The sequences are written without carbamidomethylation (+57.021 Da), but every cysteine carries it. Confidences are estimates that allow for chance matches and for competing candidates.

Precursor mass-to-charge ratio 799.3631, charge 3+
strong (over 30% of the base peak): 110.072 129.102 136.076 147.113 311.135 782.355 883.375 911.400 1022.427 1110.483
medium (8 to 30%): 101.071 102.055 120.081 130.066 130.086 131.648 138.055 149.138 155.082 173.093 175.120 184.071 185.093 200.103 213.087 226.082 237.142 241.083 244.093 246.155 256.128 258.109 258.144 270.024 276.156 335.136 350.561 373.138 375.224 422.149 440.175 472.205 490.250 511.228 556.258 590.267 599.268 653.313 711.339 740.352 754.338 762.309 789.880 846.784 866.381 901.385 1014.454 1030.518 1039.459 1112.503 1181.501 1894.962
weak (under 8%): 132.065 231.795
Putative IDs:
#1 EAQEKADELNSAAQEEYDVEK (99%)
Formula: C99H154N26O43
Monoisotopic mass: 2395.0663 Da
Bond coverage: 10 of 20
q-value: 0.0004
Residues whose order the peaks leave open: E1-E8, L9-A12
Ion assignments: Imm-Y 136.076; y(9) 1110.483; y(7) 911.400; y(1)-H2O 129.102; y(6) 782.355; y(8)-NH3 1022.427; b(8)-H2O 883.375; y(1) 147.113; b(3)-H2O 311.135; y(3) 375.224; y(8) 1039.459; b(11)-H2O(2+) 599.268; AQ internal 200.103; y(2) 276.156; Imm-Q 101.071; b(8) 901.385; y(1)-NH3 130.086; a(2) 173.093; y(5) 653.313; DELN internal 472.205; b(4)-H2O 440.175; y(8)-H2O(2+) 511.228; b(7)-H2O 754.338; y(2)-H2O 258.144; QE internal 258.109; y(4) 490.250; y(2)-NH3(2+) 130.066; a(1) 102.055

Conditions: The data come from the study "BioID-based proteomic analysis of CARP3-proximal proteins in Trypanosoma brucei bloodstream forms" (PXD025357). Sample source (organism): Trypanosoma brucei. The sample: material: cells; time: bloodstream form. Proteins were digested with trypsin. Spectra from Q Exactive. Processing: isotope clusters collapsed and converted to charge 1; other peaks left as measured.